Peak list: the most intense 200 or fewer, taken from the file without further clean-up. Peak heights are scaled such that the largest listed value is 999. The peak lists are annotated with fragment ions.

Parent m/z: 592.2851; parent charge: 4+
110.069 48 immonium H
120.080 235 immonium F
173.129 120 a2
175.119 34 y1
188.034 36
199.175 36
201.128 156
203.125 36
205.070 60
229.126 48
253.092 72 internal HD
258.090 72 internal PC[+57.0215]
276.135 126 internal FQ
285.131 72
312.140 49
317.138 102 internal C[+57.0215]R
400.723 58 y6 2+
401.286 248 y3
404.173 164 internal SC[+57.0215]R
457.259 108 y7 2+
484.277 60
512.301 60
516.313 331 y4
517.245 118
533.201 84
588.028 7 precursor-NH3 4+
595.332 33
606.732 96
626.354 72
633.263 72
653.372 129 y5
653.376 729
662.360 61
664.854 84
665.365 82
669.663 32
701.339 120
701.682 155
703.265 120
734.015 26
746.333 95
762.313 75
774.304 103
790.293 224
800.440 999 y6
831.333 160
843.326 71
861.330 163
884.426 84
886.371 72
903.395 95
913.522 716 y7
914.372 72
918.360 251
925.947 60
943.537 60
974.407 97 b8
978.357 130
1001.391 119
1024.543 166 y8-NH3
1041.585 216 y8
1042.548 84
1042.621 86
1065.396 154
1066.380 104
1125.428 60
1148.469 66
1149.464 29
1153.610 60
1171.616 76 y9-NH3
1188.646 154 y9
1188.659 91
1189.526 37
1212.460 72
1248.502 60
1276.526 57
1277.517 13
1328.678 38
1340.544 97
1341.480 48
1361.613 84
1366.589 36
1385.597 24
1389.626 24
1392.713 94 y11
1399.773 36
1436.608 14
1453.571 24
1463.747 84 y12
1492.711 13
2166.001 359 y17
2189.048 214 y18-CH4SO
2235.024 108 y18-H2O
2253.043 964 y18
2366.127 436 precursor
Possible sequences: {"LSC[+57.0215]RPC[+57.0215]EAGM[+15.9949]FQIFHDLLR": "99%"}
Mods: carbamidomethylation on C3, carbamidomethylation on C6 and oxidation on M10 | Molecular formula: C102H160N30O29S3 | Explained intensity: 53% | Cleavages seen: 12 of 18 | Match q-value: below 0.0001 | Observed mass: 2365.111 Da | Order taken from the database: C3-E7, G9-M10

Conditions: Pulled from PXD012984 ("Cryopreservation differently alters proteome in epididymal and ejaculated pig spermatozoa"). Biological source: Sus scrofa domesticus. Experimental condition: material: spermatozoa. The protease here was trypsin. The instrument used was TripleTOF 5600.